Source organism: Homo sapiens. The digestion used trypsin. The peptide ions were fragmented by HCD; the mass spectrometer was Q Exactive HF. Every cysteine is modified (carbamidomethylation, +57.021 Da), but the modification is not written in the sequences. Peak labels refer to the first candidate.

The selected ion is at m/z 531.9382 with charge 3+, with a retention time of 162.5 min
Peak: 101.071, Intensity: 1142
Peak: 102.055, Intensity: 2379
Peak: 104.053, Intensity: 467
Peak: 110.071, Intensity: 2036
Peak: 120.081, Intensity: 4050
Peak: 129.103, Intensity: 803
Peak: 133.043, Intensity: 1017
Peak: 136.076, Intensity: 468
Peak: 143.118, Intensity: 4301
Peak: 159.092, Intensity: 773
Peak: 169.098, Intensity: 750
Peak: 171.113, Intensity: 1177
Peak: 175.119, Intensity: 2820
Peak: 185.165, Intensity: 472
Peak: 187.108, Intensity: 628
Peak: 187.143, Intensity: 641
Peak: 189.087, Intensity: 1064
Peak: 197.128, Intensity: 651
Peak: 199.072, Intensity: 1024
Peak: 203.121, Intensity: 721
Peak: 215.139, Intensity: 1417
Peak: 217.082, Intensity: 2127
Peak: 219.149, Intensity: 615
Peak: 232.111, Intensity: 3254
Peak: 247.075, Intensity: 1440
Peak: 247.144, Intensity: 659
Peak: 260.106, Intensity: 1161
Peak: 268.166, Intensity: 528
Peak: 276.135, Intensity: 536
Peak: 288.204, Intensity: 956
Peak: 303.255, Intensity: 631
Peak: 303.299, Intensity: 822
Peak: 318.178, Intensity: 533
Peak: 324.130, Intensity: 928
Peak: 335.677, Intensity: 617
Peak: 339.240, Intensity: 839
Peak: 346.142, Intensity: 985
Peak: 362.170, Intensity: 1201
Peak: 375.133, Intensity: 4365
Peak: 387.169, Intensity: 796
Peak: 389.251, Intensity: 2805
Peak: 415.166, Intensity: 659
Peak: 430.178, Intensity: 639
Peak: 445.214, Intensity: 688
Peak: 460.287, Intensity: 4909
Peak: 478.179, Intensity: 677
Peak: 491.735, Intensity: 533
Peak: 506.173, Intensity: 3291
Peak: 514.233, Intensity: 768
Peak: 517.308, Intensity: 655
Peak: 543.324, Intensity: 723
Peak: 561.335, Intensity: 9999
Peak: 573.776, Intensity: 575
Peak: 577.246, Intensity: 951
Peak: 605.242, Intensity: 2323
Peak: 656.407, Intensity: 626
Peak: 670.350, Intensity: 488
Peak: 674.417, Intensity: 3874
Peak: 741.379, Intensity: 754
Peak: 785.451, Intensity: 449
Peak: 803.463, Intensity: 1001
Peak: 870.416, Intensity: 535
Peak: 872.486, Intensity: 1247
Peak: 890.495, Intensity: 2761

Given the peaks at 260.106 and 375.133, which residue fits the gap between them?
Here the gap is 115.027, a match for aspartate (D) with its residue mass of 115.027.

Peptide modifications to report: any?
No modifications to list.

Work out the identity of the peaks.
175.119 -> y1 +R, 288.204 -> y2 +I, 389.251 -> y3 +T, 460.287 -> y4 +A, 561.335 -> y5 +T, 674.417 -> y6 +L, 803.463 -> y7 +E, 890.495 -> y8 +S, 260.106 -> b2 +CV, 375.133 -> b3 +D, 506.173 -> b4 +M, 605.242 -> b5 +V, 543.324 -> y5-18, 656.407 -> y6-18, 785.451 -> y7-18, 872.486 -> y8-18, 133.043 -> a1, 232.111 -> a2, 478.179 -> a4, 577.246 -> a5, 169.098 -> internal VS-18, 187.108 -> internal VS, 187.143 -> internal LT-28, 189.087 -> internal SE-28, 197.128 -> internal LT-18, 199.072 -> internal SE-18, 215.139 -> internal LT, 217.082 -> internal SE, 247.075 -> internal DM, 346.142 -> internal VDM, 445.214 -> internal VDMV, 102.055 -> imm(E), 104.053 -> imm(M)

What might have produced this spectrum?
CVDMVVSELTATIR 99%

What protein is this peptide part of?
Isoform 2 of Dynamin-1 (DNM1, Q05193-2), residues 427 to 440.